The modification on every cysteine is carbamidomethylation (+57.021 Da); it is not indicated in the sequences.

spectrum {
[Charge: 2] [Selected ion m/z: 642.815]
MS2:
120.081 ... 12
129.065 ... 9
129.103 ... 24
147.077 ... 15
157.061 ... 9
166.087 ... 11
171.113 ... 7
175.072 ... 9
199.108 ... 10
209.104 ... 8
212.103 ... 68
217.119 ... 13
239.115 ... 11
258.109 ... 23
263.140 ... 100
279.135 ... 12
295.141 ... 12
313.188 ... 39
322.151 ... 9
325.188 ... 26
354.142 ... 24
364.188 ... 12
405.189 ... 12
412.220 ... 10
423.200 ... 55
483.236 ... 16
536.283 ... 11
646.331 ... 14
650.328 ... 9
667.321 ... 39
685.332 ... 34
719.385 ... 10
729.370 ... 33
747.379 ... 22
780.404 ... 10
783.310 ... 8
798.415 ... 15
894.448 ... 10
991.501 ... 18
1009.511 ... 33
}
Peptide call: SSTPNLPSHTPF (confident)
Intensity explained: 70%; Bond coverage: 7 of 11; Protein: Vacuolar protein sorting-associated protein VTA1 homolog (CELE_T23G11.7, O45812); Location: 232-243; Order taken from the database: P4-N5, P7-H9
Ion assignments: 263.140 y(2), 212.103 int(PN), 423.200 int(PSHT), 667.321 y(6)-H2O, 685.332 y(6), 1009.511 y(9), 325.188 int(PNL), 258.109 b(3)-H2O, 991.501 y(9)-H2O, 483.236 y(4)-H2O, 798.415 y(7), 147.077 a(2), 646.331 int(PNLPSH), 120.081 immonium F, 364.188 y(3), 166.087 y(1), 239.115 int(HT), 412.220 int(NLPS), 780.404 y(7)-H2O, 894.448 y(8)-H2O, 199.108 int(TP), 322.151 int(PSH), 157.061 b(2)-H2O, 175.072 b(2), 171.113 int(TP-CO)

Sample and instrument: Source organism: Caenorhabditis elegans. Conditions of this sample: strain: syp-4::ha(ie29); gfp::cosa-1(meIs8); genotype: HA-tagged SYP-4, GFP-tagged COSA-1; material: meiotic nuclei from germline; time: young adult (48 hours after L1); medium: peptone-enriched nematode growth medium with E. coli OP50; treatment: bait: anti-HA antibody (SYP-4::HA); extract: anti-HA immunoprecipitation, in-gel digestion. Protein digestion was performed with chymotrypsin.